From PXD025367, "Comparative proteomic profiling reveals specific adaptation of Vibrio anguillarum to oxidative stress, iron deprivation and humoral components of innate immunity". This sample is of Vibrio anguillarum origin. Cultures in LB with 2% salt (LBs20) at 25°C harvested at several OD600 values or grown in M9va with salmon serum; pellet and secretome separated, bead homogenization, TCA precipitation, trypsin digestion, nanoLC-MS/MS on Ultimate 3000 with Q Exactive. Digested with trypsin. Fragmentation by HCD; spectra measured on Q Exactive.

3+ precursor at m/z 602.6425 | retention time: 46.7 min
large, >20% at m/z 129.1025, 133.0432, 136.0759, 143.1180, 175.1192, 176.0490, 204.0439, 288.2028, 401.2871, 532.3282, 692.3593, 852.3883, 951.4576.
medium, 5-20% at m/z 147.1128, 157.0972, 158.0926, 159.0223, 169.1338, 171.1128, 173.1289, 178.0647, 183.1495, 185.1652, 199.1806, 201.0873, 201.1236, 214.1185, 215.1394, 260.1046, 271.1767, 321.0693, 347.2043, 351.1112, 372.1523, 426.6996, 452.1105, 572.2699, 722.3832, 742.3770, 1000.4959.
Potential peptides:
#1 LSNQELGLVC(cam)C(cam)MLLR | very high
Modified residues: carbamidomethylation on C10 and carbamidomethylation on C11
Calculated monoisotopic mass: 1804.8998 Da
Error: +3.3 ppm
Bond coverage: 10 of 14
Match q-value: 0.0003
Observed mass: 1804.906 Da
Assigned peaks: immonium C(cam) 133.0432 | int LG-CO 143.1180 | y1-NH3 158.0926 | int LG 171.1128 | a2 173.1289 | y1 175.1192 | b2 201.1236 | int VC(cam) 260.1046 | y2-NH3 271.1767 | y2 288.2028 | int C(cam)C(cam) 321.0693 | int NQE 372.1523 | y3 401.2871 | y6²⁺ 426.6996 | int C(cam)C(cam)M 452.1105 | y4 532.3282 | b5 572.2699 | y5 692.3593 | b7 742.3770 | y6 852.3883 | y7 951.4576